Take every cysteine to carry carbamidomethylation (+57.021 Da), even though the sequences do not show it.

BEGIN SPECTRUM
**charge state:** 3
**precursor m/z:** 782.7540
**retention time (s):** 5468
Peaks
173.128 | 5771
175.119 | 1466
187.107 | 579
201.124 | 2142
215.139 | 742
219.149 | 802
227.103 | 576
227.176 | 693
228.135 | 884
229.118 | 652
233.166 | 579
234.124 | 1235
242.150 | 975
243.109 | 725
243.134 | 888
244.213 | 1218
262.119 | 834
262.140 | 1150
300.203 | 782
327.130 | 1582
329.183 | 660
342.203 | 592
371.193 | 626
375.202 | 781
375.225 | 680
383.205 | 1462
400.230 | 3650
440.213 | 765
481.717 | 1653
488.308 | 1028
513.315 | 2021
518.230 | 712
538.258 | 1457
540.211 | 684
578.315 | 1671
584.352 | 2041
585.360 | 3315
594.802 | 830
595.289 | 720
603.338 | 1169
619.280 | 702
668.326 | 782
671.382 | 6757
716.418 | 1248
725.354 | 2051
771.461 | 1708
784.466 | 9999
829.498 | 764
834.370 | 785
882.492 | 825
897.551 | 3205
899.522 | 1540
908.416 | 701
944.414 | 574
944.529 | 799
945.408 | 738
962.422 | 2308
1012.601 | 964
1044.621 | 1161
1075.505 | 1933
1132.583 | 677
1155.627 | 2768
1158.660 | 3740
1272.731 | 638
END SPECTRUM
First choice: IEQM(ox)TSQQLINFIISALPQR
Match probability: 0.99
Elemental formula: C103H172N28O32S
Calculated mass: 2345.2413 Da
Precursor error: -0.5 ppm
Intensity explained: 60%
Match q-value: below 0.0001
From protein: SPRY domain-containing protein (EHI_025470, C4M334)
Protein positions: 327-346
Taxon: Entamoeba histolytica
Neutral mass: 2345.240 Da
Stretches of unproven order: I1-E2, S6-Q7, P18-Q19
Peak annotations: 173.128 int. IS-CO, 175.119 y1+, 201.124 int. IS, 215.139 a2+, 227.176 int. LI, 228.135 int. IN, 234.124 int. NF-CO, 242.150 int. QL, 243.134 b2+, 262.119 int. NF, 371.193 b3+, 375.202 int. INF, 383.205 y3-NH3+, 400.230 y3+, 513.315 y4+, 518.230 b4+, 584.352 y5+, 619.280 b5+, 671.382 y6+, 784.466 y7+, 834.370 b7+, 897.551 y8+, 944.414 b8-H2O+, 945.408 b8-NH3+, 962.422 b8+, 1044.621 y9+, 1075.505 b9+, 1158.660 y10+

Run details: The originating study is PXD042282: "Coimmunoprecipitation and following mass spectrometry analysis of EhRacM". Source organism: Entamoeba histolytica HM-1:IMSS. Sample conditions: strain: HM-1:IMSS; material: trophozoites; genotype: empty vector (pEhEx-HA mock); treatment: DSP crosslinking; medium: BIS medium; extract: anti-HA co-immunoprecipitation eluate. The sample was digested using trypsin. Instrument: Orbitrap Fusion Lumos.